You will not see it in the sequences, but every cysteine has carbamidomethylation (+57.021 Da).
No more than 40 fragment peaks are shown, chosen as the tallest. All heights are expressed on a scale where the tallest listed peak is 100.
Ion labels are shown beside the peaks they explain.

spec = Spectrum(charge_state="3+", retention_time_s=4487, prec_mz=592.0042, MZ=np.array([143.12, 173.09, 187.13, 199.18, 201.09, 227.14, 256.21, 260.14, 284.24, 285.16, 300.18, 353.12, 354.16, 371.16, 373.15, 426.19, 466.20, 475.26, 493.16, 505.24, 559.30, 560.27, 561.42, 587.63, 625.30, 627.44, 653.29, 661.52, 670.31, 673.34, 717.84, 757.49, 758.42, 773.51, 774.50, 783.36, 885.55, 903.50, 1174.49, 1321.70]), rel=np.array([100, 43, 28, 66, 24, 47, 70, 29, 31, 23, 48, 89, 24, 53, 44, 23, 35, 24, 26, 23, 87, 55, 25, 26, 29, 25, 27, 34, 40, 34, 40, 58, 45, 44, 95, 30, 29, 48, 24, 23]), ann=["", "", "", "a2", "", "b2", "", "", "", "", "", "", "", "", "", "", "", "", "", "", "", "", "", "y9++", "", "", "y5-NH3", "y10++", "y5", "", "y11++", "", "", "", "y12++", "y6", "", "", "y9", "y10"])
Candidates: {"LLLIFDYLLHQYSK[Label:13C(6)15N(2)]": "90%"}
Modified residues: a heavy SILAC label on K14; Formula: C81[13C]6H132N16[15N]2O21; Bonds covered: 6 of 13; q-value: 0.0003; Taxon: Homo sapiens; Observed mass: 1772.991 Da; Residues whose order the peaks leave open: D6-L8, H10-K14

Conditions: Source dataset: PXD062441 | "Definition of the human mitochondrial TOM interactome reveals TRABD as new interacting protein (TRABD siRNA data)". In terms of species, the sample is from Homo sapiens. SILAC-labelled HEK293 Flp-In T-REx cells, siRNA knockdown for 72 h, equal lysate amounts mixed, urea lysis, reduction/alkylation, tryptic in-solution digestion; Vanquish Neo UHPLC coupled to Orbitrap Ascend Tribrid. The sample: strain: HEK293 Flp-In T-REx; material: whole cell lysate; medium: SILAC DMEM high glucose with 10% dialyzed FBS; time: 72 h after siRNA transfection; silac mix: TRABD siRNA versus non-targeting siRNA. Proteins were subjected to digestion with trypsin. MS/MS on Orbitrap Ascend, fragmentation by HCD. MS2 resolution: low (0.5 m/z tolerance).